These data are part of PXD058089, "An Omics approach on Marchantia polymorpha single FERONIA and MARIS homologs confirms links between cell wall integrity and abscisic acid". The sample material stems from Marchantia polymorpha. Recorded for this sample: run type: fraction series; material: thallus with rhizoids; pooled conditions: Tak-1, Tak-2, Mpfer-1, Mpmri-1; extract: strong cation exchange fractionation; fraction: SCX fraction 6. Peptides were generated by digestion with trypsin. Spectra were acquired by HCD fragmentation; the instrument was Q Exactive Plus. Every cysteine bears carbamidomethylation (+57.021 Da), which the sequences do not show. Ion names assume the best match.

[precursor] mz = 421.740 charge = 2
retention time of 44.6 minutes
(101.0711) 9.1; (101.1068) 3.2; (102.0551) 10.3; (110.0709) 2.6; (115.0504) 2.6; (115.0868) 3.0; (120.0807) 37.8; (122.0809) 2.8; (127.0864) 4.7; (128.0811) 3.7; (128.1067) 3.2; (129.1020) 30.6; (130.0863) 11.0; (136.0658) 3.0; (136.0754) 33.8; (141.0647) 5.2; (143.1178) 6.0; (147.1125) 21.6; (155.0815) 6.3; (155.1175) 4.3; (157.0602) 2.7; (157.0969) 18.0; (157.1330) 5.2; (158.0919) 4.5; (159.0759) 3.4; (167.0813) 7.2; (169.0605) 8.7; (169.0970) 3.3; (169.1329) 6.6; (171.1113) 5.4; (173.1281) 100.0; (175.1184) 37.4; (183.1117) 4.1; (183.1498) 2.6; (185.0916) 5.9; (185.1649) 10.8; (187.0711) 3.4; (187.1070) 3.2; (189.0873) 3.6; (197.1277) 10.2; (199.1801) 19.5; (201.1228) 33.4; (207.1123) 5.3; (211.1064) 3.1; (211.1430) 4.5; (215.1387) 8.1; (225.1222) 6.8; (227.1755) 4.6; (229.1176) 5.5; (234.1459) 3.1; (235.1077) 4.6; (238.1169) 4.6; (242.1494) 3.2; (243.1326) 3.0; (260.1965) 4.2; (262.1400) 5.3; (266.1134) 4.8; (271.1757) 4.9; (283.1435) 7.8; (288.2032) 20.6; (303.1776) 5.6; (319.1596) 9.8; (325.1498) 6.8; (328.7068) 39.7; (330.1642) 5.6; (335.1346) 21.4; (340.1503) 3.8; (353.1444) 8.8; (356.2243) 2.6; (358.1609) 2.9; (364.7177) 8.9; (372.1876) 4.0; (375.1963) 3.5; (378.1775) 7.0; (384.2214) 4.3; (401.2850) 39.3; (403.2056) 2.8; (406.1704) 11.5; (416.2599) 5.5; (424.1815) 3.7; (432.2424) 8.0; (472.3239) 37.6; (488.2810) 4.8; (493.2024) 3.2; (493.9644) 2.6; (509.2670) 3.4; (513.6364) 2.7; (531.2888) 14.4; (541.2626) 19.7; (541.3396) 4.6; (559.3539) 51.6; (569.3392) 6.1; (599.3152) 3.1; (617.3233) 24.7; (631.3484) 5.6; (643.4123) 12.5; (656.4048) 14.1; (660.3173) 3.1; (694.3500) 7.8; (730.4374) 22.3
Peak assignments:
175.1184,y1 +R
288.2032,y2 +L
401.2850,y3 +L
472.3239,y4 +A
559.3539,y5 +S
656.4048,y6 +P
328.7068,y6++
187.0711,b2 +EG
158.0919,y1-NH3
271.1757,y2-NH3
541.3396,y5-H2O
169.0605,b2-H2O
266.1134,b3-H2O
353.1444,b4-H2O
424.1815,b5-H2O
102.0551,a1
159.0759,a2
Shortlist: {"EGPSALLR": "firm, 98%"}
Mods: none | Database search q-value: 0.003 | Taxon: Marchantia polymorpha | Observed mass: 841.465 Da